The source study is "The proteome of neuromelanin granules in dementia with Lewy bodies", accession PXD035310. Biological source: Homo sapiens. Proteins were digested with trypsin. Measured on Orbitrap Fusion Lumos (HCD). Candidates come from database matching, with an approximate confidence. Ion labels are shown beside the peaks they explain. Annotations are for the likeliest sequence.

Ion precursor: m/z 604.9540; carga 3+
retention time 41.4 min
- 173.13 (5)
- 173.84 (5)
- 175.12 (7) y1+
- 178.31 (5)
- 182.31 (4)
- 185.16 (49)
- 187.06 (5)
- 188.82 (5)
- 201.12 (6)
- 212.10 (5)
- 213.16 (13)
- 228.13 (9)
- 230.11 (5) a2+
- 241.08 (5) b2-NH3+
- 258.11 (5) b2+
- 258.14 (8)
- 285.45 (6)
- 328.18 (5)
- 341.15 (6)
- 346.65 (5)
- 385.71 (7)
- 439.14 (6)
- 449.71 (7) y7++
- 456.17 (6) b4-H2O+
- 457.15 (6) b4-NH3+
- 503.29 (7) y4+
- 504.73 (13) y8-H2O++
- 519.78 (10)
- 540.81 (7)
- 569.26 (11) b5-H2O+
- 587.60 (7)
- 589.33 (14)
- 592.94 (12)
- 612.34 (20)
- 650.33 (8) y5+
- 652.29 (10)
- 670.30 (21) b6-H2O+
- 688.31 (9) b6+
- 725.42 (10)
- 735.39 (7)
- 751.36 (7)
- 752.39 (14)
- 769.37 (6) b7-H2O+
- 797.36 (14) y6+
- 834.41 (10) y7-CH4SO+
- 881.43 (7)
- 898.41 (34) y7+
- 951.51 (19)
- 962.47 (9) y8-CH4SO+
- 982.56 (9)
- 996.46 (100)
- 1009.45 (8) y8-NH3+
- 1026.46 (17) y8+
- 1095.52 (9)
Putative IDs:
1. QEESITVQTM[Oxidation]M[Oxidation]NTLR (99%)
Molecular formula: C72H125N21O29S2; Theoretical neutral mass: 1811.8393 Da; Backbone bonds with an ion: 8 of 14; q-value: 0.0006; Protein match: Secernin-1 (SCRN1, Q12765); Protein's organism: Homo sapiens; Observed mass: 1811.840 Da; Stretches of unproven order: Q1-E2, E3-T6, N12-L14
Further peaks fit a co-eluting peptide: LVDEYSLNAGK (2+), giving b2+ = 213.16; b3+ = 328.18; y6+ = 589.33; y7+ = 752.39; y8+ = 881.43; y9+ = 996.46; y10+ = 1095.52